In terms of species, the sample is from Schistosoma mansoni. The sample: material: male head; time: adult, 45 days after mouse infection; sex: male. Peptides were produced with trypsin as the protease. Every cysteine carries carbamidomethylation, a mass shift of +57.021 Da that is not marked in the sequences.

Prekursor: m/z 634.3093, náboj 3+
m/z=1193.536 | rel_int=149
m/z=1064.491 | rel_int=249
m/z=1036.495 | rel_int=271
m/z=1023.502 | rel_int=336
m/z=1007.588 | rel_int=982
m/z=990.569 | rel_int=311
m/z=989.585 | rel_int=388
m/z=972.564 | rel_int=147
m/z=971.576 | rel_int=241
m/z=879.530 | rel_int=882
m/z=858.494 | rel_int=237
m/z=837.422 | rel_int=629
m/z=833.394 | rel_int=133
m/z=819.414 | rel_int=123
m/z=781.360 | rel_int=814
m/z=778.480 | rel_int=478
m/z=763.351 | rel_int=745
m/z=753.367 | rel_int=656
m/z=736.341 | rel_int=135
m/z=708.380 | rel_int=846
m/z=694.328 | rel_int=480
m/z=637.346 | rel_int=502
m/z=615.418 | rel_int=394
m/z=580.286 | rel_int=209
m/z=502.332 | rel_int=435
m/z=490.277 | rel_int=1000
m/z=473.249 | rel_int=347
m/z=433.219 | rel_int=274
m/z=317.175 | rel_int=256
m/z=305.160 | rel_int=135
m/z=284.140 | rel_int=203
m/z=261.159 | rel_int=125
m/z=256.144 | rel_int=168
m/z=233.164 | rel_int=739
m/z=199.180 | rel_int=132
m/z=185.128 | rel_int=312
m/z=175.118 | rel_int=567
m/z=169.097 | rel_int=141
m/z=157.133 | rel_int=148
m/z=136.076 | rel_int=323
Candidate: RFEFNSPWEAFPAFR (prob. 0.99)
Mods: none
Calculated monoisotopic mass: 1899.9057 Da
Share of listed intensity explained: 57%
Bond coverage: 10 of 14
Protein match: NADH dehydrogenase [ubiquinone] iron-sulfur protein 3, mitochondrial (A0A3Q0KJ51)
Organism: Schistosoma mansoni
Neutral mass: 1899.906 Da
Residues the ladder does not order: R1-E3, P12-F14
Explained peaks: [(175.118, "y1"), (490.277, "y4"), (637.346, "y5"), (708.380, "y6"), (837.422, "y7"), (1023.502, "y8"), (433.219, "b3"), (580.286, "b4"), (694.328, "b5"), (781.360, "b6"), (1064.491, "b8"), (1193.536, "b9"), (305.160, "y2-NH3"), (473.249, "y4-NH3"), (819.414, "y7-H2O"), (763.351, "b6-H2O"), (753.367, "a6"), (1036.495, "a8"), (169.097, "int PA"), (256.144, "int PW-CO"), (284.140, "int PW")]